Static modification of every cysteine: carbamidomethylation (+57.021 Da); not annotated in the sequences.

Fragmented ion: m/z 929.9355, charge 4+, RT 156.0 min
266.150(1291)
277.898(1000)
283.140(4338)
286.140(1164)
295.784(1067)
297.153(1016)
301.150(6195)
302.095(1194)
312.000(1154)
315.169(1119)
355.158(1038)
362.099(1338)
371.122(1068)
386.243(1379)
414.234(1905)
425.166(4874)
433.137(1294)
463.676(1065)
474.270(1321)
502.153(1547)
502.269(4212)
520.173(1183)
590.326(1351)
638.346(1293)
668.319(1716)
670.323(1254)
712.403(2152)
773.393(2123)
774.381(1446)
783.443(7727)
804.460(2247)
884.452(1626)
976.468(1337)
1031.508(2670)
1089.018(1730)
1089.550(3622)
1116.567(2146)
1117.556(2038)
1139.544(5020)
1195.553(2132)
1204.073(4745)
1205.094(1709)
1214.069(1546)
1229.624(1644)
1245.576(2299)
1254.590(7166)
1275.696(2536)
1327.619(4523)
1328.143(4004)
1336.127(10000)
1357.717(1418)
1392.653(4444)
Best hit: VSNISADDMLYTETDLEESMDKIETINFHEVK
Confidence: 90%
Modified residues: none; Formula: C159H250N38O60S2; Calculated monoisotopic mass: 3715.7121 Da; Precursor mass error: +0.2 ppm; Share of listed intensity explained: 50%; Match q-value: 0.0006; Protein: Cleavage and polyadenylation specificity factor subunit 3 (Cpsf3, Q9QXK7); Organism: Mus musculus; Measured neutral mass: 3715.713 Da; Residues whose order the peaks leave open: V1-N3, S5-M9, L16-I23, E24-I26, N27-K32
Interpreted peaks:
773.393	y6
1116.567	y9
1031.508	y17^2
1089.018	y18^2
1139.544	y19^2
1204.073	y20^2
1254.590	y21^2
1336.127	y22^2
1392.653	y23^2
301.150	b3
414.234	b4
1195.553	y20-NH3^2
1245.576	y21-H2O^2
1327.619	y22-NH3^2
283.140	b3-H2O
302.095	internal-ADD
362.099	internal-DDM
433.137	internal-ADDM

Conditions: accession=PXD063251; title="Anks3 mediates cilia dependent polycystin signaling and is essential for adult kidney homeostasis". The sample was taken from Mus musculus. Sample details: strain: Pkd1 flox/flox; Pax8rtTA; TetOCre; material: primary kidney cell culture; extract: anti-Anks3 immunoprecipitate, 75 kDa gel band. Peptides were produced with trypsin as the protease. The measurements were made on Q Exactive Plus.